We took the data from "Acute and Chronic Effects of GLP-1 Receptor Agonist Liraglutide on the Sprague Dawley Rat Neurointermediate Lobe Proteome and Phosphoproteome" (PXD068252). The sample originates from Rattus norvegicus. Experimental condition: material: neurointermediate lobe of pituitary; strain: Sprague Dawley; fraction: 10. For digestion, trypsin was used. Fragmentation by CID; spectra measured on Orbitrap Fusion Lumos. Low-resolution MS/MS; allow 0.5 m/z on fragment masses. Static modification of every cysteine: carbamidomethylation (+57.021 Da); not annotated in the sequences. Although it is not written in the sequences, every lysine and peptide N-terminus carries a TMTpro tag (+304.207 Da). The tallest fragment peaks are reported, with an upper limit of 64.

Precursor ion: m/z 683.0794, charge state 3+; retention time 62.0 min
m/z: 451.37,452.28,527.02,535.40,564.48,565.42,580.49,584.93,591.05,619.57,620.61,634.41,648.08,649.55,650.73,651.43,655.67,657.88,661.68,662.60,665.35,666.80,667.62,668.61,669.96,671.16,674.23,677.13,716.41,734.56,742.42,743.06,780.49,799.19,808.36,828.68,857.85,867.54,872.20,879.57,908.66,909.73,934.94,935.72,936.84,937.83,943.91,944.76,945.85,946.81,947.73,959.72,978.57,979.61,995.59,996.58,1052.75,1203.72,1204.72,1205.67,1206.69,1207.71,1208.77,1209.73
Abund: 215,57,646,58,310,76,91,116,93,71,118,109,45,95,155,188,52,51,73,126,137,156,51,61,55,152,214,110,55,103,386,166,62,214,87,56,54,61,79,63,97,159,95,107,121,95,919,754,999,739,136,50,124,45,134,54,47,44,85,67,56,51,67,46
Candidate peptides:
  SLKDQSTDLK (99%)
Modified residues: only the fixed ones
Mass error: +1.0 ppm
Intensity explained: 27%
Cleavages seen: 6 of 9
Protein match: Golgin B1 (Golgb1, G3V6A8)
Order taken from the database: L2-D4, T7-D8
Identified fragments: 451.37 (y1), 452.28 (y1 isotope), 527.02 (b4++), 564.48 (y2), 565.42 (y2 isotope), 591.05 (b5++), 634.41 (b6++), 677.13 (p-H2O+++), 742.42 (b8++), 780.49 (y4), 799.19 (b9++), 828.68 (y9++), 867.54 (y5), 909.73 (a3), 995.59 (y6), 996.58 (y6 isotope), 1052.75 (b4)